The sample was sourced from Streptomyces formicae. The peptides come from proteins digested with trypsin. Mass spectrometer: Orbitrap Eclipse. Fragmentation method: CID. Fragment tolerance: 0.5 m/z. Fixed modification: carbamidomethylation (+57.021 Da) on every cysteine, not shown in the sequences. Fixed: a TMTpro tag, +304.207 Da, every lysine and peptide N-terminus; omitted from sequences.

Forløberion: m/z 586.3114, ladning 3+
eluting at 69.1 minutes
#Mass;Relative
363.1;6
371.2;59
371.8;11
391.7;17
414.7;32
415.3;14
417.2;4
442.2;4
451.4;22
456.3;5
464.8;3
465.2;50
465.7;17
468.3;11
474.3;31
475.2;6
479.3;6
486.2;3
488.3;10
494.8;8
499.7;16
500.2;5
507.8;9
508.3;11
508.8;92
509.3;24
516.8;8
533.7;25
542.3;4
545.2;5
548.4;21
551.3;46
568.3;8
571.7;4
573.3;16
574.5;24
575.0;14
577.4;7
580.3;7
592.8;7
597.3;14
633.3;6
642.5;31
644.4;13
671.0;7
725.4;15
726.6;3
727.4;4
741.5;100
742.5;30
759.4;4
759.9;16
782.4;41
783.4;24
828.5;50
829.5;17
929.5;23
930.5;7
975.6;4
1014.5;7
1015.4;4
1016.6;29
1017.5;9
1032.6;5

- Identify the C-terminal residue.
  Arginine, symbol R.

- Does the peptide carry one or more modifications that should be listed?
  No, none.

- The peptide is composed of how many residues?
  It contains 13 residues.

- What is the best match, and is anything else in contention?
  YEQGFSPAVGLER
ID confidence: confident, 99%
Alternatives: none in contention

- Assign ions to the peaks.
  371.2: y7++; 414.7: y8++; 417.2: y3; 456.3: y4-H2O; 465.2: b5++; 468.3: b1; 474.3: y4; 475.2: y4 M+1; 488.3: y9++; 507.8: y10-H2O++; 508.8: b6++; 516.8: y10++; 548.4: b7-H2O++; 573.3: y5; 592.8: b8++; 597.3: b2; 642.5: b9++; 644.4: y6; 671.0: b10++; 725.4: b3; 726.6: b3 M+1; 727.4: b11++; 741.5: y7; 742.5: y7 M+1; 782.4: b4; 783.4: b4 M+1; 828.5: y8; 829.5: y8 M+1; 929.5: b5; 930.5: b5 M+1; 975.6: y9; 1016.6: b6; 1017.5: b6 M+1; 1032.6: y10

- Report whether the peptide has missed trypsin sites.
  Missed cleavages: none.

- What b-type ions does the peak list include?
  b1, b2, b3, b4, b5, b6, b8, b9, b10 and b11.